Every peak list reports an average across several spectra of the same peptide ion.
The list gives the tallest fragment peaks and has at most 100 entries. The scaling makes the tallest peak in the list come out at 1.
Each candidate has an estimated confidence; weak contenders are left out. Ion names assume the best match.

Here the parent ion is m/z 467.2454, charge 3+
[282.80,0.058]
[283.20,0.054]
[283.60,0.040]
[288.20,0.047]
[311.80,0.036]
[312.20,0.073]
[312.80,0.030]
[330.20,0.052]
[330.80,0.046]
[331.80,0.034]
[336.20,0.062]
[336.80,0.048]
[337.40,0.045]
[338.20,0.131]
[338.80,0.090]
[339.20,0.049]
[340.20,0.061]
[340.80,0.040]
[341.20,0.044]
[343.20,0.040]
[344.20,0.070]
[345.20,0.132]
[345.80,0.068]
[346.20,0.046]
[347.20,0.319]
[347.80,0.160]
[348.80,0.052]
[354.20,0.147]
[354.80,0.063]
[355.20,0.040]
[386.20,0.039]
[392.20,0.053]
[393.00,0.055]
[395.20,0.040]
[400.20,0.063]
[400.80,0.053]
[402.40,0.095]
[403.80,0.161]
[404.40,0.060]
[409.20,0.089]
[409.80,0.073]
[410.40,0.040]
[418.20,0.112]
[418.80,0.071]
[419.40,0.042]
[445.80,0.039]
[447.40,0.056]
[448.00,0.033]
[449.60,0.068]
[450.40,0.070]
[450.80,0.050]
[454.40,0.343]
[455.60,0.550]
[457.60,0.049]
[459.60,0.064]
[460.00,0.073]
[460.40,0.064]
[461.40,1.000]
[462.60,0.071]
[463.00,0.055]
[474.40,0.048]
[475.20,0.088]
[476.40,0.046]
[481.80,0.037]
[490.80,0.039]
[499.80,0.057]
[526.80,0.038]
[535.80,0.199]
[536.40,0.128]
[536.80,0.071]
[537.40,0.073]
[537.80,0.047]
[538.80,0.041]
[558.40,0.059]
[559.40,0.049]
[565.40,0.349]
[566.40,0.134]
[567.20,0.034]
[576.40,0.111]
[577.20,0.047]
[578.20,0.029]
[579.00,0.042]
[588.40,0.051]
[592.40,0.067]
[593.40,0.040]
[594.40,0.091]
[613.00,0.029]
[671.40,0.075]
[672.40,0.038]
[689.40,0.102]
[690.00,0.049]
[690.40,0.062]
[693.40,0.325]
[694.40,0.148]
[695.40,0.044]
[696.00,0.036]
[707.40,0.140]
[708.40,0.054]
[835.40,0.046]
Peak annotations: y3+ (402.40), y4+ (565.40), y5+ (693.40), y5++ (347.20), y6++ (403.80), y7++ (454.40), y8++ (535.80), b3+ (330.20), b5+ (594.40), b6+ (707.40), b6++ (354.20), b7++ (418.20), b4-H2O+ (475.20), b6-H2O+ (689.40), precursor-H2O+++ (461.40), y4+ 13C (566.40), y5+ 13C (694.40), b6+ 13C (708.40)
Leading candidate: ESIYTIQYNIR
Certainty: 99%
PTMs: none; Chemical formula: C63H98N16O20; Order not shown by the fragments: E1-I3, N9-R11

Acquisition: Sample from Danio rerio. Precursor fragmentation: CID. MS2 resolution: low (0.5 m/z tolerance).